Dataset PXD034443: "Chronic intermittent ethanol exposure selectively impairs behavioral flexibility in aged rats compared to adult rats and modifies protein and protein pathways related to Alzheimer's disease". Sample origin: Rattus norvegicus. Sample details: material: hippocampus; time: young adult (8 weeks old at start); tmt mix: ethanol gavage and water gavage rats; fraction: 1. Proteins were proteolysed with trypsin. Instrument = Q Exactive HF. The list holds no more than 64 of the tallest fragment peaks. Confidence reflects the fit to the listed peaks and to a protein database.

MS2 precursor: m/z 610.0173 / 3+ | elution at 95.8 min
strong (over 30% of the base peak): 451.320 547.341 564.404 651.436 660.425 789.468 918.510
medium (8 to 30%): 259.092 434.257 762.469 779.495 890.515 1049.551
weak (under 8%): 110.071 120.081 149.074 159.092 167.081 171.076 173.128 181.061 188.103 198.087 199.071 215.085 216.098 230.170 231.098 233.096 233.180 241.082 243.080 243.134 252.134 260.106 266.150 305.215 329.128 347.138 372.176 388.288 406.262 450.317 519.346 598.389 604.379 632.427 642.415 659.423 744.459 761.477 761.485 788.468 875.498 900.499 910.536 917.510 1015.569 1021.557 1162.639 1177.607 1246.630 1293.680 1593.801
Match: (tmtpro)-ELLEEMQSLK(tmtpro) - 0.99
Calculated monoisotopic mass: 1827.0309 Da | Mass error: -0.4 ppm | Share of listed intensity explained: 89%
Identified fragments: b5 (918.510) | b4 (789.468) | y1 (451.320) | b3 (660.425) | y3 (651.436) | b2 (547.341) | y2 (564.404) | b1 (434.257) | b6 (1049.551) | y4-NH3 (762.469) | a5 (890.515) | y4 (779.495) | internal-EE (259.092) | a3 (632.427) | internal-MQ (260.106) | y4-H2O (761.485) | a4 (761.477) | internal-EE-H2O (241.082) | internal-QS-H2O (198.087) | tag ion (305.215) | b8-H2O (1246.630) | a2 (519.346) | a6 (1021.557) | internal-MQS-H2O (329.128) | internal-LE (243.134) | b5-H2O (900.499) | internal-QS (216.098) | y5 (910.536) | a1 (406.262) | internal-EE-CO (231.098) | b3-H2O (642.415) | internal-MQS (347.138) | internal-LEE (372.176) | internal-QS-CO (188.103) | b7 (1177.607)